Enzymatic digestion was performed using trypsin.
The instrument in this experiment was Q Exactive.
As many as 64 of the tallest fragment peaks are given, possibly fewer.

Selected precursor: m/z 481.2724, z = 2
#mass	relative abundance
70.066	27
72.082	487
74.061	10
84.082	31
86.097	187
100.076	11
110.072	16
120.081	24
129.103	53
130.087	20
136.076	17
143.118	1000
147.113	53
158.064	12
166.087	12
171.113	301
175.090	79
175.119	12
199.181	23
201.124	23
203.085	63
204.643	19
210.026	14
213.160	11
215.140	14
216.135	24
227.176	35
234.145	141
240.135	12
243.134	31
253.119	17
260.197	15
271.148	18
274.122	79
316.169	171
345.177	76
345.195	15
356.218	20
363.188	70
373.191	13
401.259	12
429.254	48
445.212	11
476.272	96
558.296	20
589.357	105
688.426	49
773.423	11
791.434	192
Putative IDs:
#1 AVCVLLESK (prob. 0.99)
Modifications: none | Precursor error: -1.2 ppm | Matched intensity: 92% | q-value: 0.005 | Order taken from the database: A1-V2
Annotation:
72.082 immonium V
84.082 immonium K-NH3
86.097 immonium L/I
129.103 y1-H2O
130.087 y1-NH3
143.118 a2
147.113 y1
171.113 b2
175.090 internal-VC-CO
199.181 internal-LL-CO
203.085 internal-VC
213.160 internal-VL
215.140 internal-LE-CO
216.135 y2-H2O
227.176 internal-LL
234.145 y2
243.134 internal-LE
274.122 b3
316.169 internal-CVL
345.177 y3-H2O
345.195 a4
356.218 internal-LLE
363.188 y3
373.191 b4
429.254 internal-CVLL
476.272 y4
589.357 y5
688.426 y6
773.423 y7-H2O
791.434 y7